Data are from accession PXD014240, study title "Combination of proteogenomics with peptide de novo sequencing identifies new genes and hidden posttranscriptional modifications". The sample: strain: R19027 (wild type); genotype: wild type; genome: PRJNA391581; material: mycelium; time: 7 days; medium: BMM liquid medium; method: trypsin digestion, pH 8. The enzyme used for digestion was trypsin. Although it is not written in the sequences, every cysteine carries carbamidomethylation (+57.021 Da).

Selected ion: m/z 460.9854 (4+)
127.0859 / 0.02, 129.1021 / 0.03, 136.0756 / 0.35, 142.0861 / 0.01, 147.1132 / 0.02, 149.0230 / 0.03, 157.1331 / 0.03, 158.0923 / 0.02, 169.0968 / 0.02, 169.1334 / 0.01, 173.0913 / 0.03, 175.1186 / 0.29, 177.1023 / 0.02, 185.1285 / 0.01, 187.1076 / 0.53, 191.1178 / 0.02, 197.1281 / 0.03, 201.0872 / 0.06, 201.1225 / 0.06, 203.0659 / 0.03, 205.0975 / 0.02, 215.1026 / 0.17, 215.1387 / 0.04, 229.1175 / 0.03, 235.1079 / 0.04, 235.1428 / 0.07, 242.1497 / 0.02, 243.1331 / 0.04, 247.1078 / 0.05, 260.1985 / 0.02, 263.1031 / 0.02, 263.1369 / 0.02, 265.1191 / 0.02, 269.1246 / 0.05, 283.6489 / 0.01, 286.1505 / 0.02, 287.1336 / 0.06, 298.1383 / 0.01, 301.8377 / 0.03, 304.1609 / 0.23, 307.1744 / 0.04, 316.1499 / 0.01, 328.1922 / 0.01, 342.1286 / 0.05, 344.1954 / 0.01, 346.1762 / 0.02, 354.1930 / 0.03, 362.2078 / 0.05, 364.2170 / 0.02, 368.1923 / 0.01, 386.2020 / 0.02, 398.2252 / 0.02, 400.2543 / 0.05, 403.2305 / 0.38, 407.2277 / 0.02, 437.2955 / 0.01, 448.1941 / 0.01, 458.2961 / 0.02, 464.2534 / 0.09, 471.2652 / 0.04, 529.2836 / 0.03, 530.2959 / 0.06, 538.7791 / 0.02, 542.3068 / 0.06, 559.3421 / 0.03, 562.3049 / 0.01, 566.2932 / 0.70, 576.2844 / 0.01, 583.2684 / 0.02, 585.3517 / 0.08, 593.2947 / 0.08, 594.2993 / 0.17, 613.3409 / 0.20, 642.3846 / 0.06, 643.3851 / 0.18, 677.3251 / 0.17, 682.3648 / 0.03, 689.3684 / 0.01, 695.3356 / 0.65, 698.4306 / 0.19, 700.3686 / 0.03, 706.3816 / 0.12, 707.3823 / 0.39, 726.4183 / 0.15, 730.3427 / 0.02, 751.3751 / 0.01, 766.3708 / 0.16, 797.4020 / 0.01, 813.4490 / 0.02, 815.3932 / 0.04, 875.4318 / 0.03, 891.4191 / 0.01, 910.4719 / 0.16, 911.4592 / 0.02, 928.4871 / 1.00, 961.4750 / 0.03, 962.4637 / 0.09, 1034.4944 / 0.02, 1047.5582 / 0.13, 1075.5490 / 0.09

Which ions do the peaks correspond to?
175.1186 -> y1 +R; 304.1609 -> y2 +E; 403.2305 -> y3 +V; 566.2932 -> y4 +Y; 283.6489 -> y4++; 695.3356 -> y5 +E; 766.3708 -> y6 +A; 471.2652 -> b4; 542.3068 -> b5 +A; 613.3409 -> b6 +A; 307.1744 -> b6++; 726.4183 -> b7 +L; 813.4490 -> b8 +S; 407.2277 -> b8++; 928.4871 -> b9 +D; 1075.5490 -> b10 +F; 158.0923 -> y1-NH3; 286.1505 -> y2-H2O; 287.1336 -> y2-NH3; 386.2020 -> y3-NH3; 677.3251 -> y5-H2O; 398.2252 -> b8-H2O++; 910.4719 -> b9-H2O; 911.4592 -> b9-NH3; 698.4306 -> a7; 1047.5582 -> a10; 157.1331 -> internal AL-CO; 173.0913 -> internal EA-CO; 185.1285 -> internal AL; 201.0872 -> internal EA; 201.1225 -> internal LS; 203.0659 -> internal SD; 229.1175 -> internal VE; 235.1079 -> internal DF-CO; 235.1428 -> internal YV-CO; 263.1031 -> internal DF; 263.1369 -> internal YV; 298.1383 -> internal LSD-H2O; 316.1499 -> internal LSD; 136.0756 -> immonium Y

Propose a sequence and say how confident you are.
RKGEAALSDFAEYVER 0.99

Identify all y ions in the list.
y1, y2, y3, y4, y5 and y6.

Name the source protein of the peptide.
Tr-type G domain-containing protein (SMACR_07872, A0A8S8ZCQ3), residues 11 to 26.

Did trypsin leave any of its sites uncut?
missed=2; after R1 and K2.